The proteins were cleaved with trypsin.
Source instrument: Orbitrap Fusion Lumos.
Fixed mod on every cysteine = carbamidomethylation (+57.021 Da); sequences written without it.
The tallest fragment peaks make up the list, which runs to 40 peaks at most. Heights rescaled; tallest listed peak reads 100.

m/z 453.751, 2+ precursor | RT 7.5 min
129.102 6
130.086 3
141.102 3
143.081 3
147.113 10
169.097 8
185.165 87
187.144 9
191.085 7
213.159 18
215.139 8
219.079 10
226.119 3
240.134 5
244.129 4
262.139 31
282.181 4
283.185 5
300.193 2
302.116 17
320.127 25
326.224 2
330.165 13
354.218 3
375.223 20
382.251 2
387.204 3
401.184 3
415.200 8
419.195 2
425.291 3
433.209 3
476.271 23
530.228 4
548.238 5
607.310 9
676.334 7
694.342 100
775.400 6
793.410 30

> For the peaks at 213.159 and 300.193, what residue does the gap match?
The peaks are 87.034 apart, matching serine (S) with residue mass 87.032.

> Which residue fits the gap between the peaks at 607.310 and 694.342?
The spacing comes out at 87.032. That corresponds to serine (S), residue mass 87.032.

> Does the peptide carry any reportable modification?
Modifications to report: none.

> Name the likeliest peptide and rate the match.
1. IVSMTLDK (confidence 99%)

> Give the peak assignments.
129.102 = y_1-H2O | 130.086 = y_1-NH3 | 147.113 = y_1 | 185.165 = a_2 | 187.144 = int TL-CO | 191.085 = int SM-CO | 213.159 = b_2 | 215.139 = int TL | 219.079 = int SM | 244.129 = y_2-H2O | 262.139 = y_2 | 282.181 = b_3-H2O | 300.193 = b_3 | 302.116 = int SMT-H2O | 320.127 = int SMT | 330.165 = int TLD | 375.223 = y_3 | 419.195 = int VSMT | 433.209 = int SMTL | 476.271 = y_4 | 607.310 = y_5 | 676.334 = y_6-H2O | 694.342 = y_6 | 775.400 = y_7-H2O | 793.410 = y_7

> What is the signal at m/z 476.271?
The peak at m/z 476.271 is the ion y_4, which here means the last 4 residues (TLDK), charge 1+.